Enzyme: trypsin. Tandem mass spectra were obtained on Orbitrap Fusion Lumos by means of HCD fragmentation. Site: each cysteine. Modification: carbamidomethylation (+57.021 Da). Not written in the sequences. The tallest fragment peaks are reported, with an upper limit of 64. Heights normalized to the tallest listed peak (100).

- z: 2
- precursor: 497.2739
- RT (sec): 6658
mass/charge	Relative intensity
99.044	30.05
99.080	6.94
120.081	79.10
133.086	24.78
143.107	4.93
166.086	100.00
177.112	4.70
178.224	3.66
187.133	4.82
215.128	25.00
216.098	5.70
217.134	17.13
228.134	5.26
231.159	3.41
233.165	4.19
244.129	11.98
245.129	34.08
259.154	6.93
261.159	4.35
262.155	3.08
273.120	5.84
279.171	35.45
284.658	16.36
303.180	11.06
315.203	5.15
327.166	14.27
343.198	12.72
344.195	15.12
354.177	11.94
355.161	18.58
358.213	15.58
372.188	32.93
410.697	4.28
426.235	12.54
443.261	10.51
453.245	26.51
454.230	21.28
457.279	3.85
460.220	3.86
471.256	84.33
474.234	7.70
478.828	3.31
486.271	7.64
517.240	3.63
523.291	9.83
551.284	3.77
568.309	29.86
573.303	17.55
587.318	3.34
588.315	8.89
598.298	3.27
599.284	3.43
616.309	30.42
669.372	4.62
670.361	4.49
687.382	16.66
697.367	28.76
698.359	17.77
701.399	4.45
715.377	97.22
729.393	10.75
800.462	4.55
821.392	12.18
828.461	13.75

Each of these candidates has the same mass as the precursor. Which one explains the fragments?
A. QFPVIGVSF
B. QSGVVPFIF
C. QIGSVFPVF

The answer is B. The number of matched b and y ions is 2 for A, 11 for B and 3 for C.

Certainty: confident
Identified fragments:
immonium F	120.081
y1	166.086
b2	216.098
PF-CO internal	217.134
SGV internal	244.129
PF internal	245.129
y2-H2O	261.159
b3	273.120
y2	279.171
SGVV internal	343.198
a4	344.195
b4-H2O	354.177
b4-NH3	355.161
PFI internal	358.213
b4	372.188
y3	426.235
a5	443.261
b5-H2O	453.245
b5-NH3	454.230
VPFI internal	457.279
b5	471.256
y4	523.291
b6-NH3	551.284
b6	568.309
a7	687.382
b7-H2O	697.367
b7	715.377
a8	800.462
b8	828.461